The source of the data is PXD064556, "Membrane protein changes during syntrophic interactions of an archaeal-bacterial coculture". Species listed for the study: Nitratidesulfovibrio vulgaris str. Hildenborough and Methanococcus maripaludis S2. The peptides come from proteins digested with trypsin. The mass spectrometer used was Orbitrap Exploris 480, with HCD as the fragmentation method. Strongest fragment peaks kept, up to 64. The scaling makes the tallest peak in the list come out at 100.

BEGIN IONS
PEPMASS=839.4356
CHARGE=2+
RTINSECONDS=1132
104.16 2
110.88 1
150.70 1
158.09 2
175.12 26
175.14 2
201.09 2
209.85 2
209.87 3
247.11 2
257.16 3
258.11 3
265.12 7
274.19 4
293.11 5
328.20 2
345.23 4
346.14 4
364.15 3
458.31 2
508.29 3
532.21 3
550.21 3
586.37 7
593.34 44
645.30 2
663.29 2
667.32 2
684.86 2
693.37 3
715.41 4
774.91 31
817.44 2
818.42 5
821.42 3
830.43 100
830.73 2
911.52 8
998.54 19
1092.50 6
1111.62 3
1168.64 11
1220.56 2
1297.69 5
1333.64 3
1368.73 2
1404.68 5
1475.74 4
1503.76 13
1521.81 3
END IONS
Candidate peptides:
- EYAEGISGREQLAVR	99%
PTMs: none; Formula: C71H116N22O25; Calculated monoisotopic mass: 1676.8482 Da; Precursor mass error: +5.0 ppm; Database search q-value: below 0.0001
Annotated peaks:
| m/z | ion |
|---|---|
| 158.09 | y(1)-NH3 |
| 175.12 | y(1) |
| 201.09 | int(AE) |
| 257.16 | y(2)-NH3 |
| 258.11 | int(EQ) |
| 265.12 | a(2) |
| 274.19 | y(2) |
| 293.11 | b(2) |
| 328.20 | y(3)-NH3 |
| 345.23 | y(3) |
| 346.14 | b(3)-H2O |
| 364.15 | b(3) |
| 458.31 | y(4) |
| 508.29 | y(9)^2 |
| 532.21 | b(5)-H2O |
| 550.21 | b(5) |
| 586.37 | y(5) |
| 593.34 | y(11)^2 |
| 645.30 | b(6)-H2O |
| 663.29 | b(6) |
| 667.32 | b(12)^2 |
| 684.86 | y(13)-NH3^2 |
| 715.41 | y(6) |
| 774.91 | y(14)^2 |
| 830.43 | parent-H2O^2 |
| 911.52 | y(8)-NH3 |
| 998.54 | y(9)-NH3 |
| 1092.50 | b(10) |
| 1111.62 | y(10)-NH3 |
| 1168.64 | y(11)-NH3 |
| 1220.56 | b(11) |
| 1297.69 | y(12)-NH3 |
| 1333.64 | b(12) |
| 1368.73 | y(13)-NH3 |
| 1404.68 | b(13) |
| 1503.76 | b(14) |